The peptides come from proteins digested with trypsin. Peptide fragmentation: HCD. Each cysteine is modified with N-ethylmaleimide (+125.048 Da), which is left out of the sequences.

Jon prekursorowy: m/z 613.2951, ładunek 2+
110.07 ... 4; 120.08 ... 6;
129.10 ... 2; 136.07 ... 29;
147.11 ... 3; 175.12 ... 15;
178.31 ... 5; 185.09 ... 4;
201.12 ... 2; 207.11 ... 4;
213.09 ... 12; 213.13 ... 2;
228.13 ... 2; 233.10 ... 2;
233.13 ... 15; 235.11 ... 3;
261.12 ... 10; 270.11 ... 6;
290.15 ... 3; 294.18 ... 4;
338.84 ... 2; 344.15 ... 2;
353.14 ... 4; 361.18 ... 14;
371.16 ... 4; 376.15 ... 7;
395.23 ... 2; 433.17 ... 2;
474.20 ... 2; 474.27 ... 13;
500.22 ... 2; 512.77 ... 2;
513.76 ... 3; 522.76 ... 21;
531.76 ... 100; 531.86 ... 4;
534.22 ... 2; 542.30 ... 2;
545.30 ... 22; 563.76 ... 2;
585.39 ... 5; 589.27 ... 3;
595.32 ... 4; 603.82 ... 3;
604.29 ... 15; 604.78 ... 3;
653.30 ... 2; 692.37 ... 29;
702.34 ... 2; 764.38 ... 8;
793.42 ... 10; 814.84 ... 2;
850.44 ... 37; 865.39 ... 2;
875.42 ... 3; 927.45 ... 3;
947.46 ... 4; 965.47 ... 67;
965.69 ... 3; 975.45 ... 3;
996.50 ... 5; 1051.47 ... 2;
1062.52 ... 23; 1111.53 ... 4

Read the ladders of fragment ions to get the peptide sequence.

The neutral mass is 1224.576 Da for the 2+ precursor at m/z 613.2951.

Reading the y ions from the C-terminus, with water plus a proton (19.018) as the start:
y1 175.12: +156.10 = R
y2 290.15: +115.03 = D
y3 361.18: +71.03 = A
y4 474.27: +113.09 = L/I
y5 545.30: +71.03 = A
y6 692.37: +147.07 = F
y7 793.42: +101.05 = T
y8 850.44: +57.02 = G
y9 965.47: +115.03 = D
y10 1062.52: +97.05 = P
Last y ion to whole peptide (MH+): 163.06 = Y

b ladder (N-terminus first), start = proton (1.007):
b2 261.12: +260.11 = tentatively L/I + M(+15.99), or P + Y, order unknown
b3 376.15: +115.03 = D
b4 433.17: +57.02 = G
b5 534.22: +101.05 = T
b 1051.47: +517.25 = a gap, not read here
Spacing between the final b ion and MH+ minus water: 156.10 = R

The assignment is YPDGTFAIADR, and calculation gives its mass as 1224.578 Da. The steps do not tell L from I, so the letters chosen there are not shown by the ladders.

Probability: 99%
Peaks accounted for: imm. F at 120.08, imm. Y at 136.07, y1 at 175.12, internal PD-28 at 185.09, internal PD at 213.09, a2 at 233.13, b2 at 261.12, internal PDG at 270.11, y2 at 290.15, y3-17 at 344.15, y3 at 361.18, internal PDGT at 371.16, b3 at 376.15, b4 at 433.17, y4 at 474.27, y10-18(2+) at 522.76, y10(2+) at 531.76, b5 at 534.22, y5 at 545.30, p-18(2+) at 604.29, p-17(2+) at 604.78, y6 at 692.37, y7 at 793.42, y8 at 850.44, y9-18 at 947.46, y9 at 965.47, b10 at 1051.47, y10 at 1062.52